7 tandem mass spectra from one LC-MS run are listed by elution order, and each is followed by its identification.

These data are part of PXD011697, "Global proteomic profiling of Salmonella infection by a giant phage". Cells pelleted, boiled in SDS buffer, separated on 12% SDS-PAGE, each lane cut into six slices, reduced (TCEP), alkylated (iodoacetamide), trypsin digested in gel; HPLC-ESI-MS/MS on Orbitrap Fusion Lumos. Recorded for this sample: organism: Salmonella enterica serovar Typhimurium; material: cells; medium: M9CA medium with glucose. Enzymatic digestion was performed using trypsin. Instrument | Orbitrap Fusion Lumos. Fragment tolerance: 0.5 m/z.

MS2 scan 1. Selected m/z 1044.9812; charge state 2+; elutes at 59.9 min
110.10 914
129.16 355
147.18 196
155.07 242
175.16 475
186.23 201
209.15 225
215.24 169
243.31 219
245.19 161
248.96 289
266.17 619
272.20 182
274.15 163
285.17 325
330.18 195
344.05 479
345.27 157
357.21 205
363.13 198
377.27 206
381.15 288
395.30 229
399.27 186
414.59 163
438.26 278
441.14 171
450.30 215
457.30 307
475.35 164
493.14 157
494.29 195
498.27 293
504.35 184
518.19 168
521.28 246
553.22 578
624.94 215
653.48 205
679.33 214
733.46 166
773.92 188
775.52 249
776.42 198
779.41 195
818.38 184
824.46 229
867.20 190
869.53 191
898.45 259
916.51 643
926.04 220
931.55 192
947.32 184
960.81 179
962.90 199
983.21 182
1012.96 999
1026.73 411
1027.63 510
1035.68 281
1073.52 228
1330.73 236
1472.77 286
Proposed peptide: HQDGDAAEQAALTM[Oxidation]IASSTR [secure, 99%]
Mods: oxidation on M14; Backbone bonds with an ion: 9 of 19
What each peak is:
mz,ion
175.16,y1
266.17,b2
363.13,b3-H2O
381.15,b3
438.26,b4
450.30,y4
521.28,y5
553.22,b5
733.46,y14++
824.46,b8

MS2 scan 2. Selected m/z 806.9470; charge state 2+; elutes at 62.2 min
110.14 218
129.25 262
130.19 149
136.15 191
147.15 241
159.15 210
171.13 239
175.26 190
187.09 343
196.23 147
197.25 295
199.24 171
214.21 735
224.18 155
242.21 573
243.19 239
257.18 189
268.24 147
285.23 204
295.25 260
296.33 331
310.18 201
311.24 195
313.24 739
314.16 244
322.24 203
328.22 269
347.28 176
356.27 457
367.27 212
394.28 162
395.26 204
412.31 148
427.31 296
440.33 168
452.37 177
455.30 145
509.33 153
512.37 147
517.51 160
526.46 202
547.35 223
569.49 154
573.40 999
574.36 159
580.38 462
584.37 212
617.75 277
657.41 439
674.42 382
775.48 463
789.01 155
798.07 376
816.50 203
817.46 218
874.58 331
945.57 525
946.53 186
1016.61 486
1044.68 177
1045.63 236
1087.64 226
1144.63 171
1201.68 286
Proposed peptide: QLAVNAAAVTTPESLK [secure, 99%]
Mods: none; Backbone bonds with an ion: 12 of 15
What each peak is:
mz,ion
147.15,y1
214.21,a2
224.18,b2-H2O
242.21,b2
285.23,a3
295.25,b3-H2O
313.24,b3
347.28,y3
394.28,b4-H2O
395.26,b4-NH3
412.31,b4
509.33,b5-NH3
526.46,b5
573.40,y5
574.36,y5 isotope
580.38,b6-NH3
657.41,y6-NH3
674.42,y6
775.48,y7
798.07,precursor-H2O++
874.58,y8
945.57,y9
946.53,y9 isotope
1016.61,y10
1087.64,y11
1201.68,y12

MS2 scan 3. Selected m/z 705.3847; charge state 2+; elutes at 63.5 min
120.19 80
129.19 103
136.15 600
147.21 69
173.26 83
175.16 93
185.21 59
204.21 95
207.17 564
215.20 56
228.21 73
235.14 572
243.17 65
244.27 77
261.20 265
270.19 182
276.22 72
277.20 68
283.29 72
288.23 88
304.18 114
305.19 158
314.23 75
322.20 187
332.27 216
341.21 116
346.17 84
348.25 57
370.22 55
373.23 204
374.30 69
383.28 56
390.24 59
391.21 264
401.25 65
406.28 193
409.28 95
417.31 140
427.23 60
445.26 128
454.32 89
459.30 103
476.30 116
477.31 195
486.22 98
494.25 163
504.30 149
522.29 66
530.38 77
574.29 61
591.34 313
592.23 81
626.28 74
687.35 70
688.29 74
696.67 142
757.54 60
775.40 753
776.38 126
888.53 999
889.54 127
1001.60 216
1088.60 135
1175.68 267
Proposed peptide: YASSILALNATTGK [secure, 99%]
Mods: none; Backbone bonds with an ion: 11 of 13
What each peak is:
mz,ion
129.19,y1-H2O
147.21,y1
204.21,y2
207.17,a2
235.14,b2
288.23,y3-NH3
304.18,b3-H2O
305.19,y3
322.20,b3
391.21,b4-H2O
406.28,y4
409.28,b4
445.26,y9++
459.30,y5-H2O
477.31,y5
494.25,a5
504.30,b5-H2O
522.29,b5
574.29,y6-NH3
591.34,y6
592.23,y6 isotope
687.35,y7-NH3
688.29,b7-H2O
696.67,precursor-H2O++
757.54,y8-H2O
775.40,y8
776.38,y8 isotope
888.53,y9
889.54,y9 isotope
1001.60,y10
1088.60,y11
1175.68,y12

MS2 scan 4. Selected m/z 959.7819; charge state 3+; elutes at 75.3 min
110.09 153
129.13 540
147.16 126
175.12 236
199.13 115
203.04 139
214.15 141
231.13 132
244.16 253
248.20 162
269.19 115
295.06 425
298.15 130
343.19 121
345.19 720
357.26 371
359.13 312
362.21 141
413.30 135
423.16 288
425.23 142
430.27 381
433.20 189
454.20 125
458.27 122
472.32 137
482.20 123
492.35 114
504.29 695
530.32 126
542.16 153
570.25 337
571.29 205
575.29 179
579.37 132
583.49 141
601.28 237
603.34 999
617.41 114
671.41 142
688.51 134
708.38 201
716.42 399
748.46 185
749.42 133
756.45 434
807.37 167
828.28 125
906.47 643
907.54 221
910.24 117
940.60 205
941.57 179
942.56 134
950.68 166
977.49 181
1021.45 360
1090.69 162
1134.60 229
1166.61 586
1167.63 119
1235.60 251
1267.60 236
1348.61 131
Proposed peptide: GPNM[Oxidation]M[Oxidation]IDEDTHSHLTPEAIPELLER [probable, 90%]
Mods: oxidation on M4 and oxidation on M5; Backbone bonds with an ion: 7 of 24
What each peak is:
mz,ion
110.09,immonium H
175.12,y1
269.19,b3
530.32,y4
756.45,y6
940.60,y8
1166.61,y10
1167.63,y10 isotope
1267.60,y11

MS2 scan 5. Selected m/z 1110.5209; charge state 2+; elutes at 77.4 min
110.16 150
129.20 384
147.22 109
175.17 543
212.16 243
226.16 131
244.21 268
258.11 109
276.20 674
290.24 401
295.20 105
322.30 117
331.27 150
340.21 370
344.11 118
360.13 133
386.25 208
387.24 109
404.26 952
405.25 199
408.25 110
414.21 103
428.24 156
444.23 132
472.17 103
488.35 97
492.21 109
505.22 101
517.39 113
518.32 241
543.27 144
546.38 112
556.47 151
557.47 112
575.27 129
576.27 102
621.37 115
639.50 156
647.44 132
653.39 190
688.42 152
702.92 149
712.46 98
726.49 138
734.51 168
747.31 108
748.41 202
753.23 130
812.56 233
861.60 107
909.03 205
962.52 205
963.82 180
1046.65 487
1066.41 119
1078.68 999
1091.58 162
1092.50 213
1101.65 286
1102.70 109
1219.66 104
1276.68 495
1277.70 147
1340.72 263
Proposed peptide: M[Oxidation]KQPEEELQETLTELDDR [secure, 99%]
Mods: oxidation on M1; Backbone bonds with an ion: 12 of 17
What each peak is:
mz,ion
175.17,y1
258.11,b2-H2O
276.20,b2
290.24,y2
386.25,b3-H2O
404.26,b3
405.25,y3
518.32,y4
546.38,y9++
647.44,y5
748.41,y6
861.60,y7
962.52,y8
1091.58,y9
1101.65,precursor-H2O++
1219.66,y10

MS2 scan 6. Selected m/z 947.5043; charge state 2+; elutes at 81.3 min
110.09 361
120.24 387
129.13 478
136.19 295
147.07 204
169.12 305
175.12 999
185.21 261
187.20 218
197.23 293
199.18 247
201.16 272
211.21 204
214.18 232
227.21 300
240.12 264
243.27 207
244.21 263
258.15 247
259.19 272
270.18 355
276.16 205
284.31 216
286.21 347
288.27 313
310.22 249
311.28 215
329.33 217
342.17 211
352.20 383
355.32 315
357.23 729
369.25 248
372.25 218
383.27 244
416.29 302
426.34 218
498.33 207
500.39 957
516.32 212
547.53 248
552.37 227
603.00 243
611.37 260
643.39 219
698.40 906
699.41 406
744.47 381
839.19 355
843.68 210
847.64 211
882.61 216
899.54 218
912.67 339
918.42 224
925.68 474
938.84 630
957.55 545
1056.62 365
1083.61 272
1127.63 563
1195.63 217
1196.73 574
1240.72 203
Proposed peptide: VTRPEDLALAEFYLTR [secure, 99%]
Mods: none; Backbone bonds with an ion: 10 of 15
What each peak is:
mz,ion
120.24,immonium F
136.19,immonium Y
175.12,y1
201.16,b2
258.15,y2-H2O
259.19,y2-NH3
276.16,y2
329.33,a3
357.23,b3
372.25,y3-NH3
426.34,a4
552.37,y4
698.40,b6
699.41,y5
847.64,y14++
882.61,b8
899.54,y7
938.84,precursor-H2O++
1083.61,y9
1195.63,b11
1196.73,y10

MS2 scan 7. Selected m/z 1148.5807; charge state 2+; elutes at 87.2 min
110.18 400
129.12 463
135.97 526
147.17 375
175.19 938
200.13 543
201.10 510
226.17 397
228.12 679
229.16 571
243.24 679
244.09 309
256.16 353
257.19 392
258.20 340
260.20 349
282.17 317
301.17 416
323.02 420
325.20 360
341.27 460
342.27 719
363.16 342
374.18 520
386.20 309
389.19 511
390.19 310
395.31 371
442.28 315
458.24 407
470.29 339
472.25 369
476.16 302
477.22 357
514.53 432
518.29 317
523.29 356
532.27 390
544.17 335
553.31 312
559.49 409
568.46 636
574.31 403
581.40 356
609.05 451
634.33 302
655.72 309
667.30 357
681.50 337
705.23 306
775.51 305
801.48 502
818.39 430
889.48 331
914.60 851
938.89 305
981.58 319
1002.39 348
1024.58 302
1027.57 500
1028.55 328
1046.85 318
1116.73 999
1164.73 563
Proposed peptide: IAAM[Oxidation]QEEDVEHLLQNTGIIR [probable, 90%]
Mods: oxidation on M4; Backbone bonds with an ion: 8 of 19
What each peak is:
mz,ion
110.18,immonium H
175.19,y1
228.12,a3
256.16,b3
458.24,y4
559.49,y5
801.48,y7
914.60,y8
1027.57,y9
1028.55,y9 isotope
1164.73,y10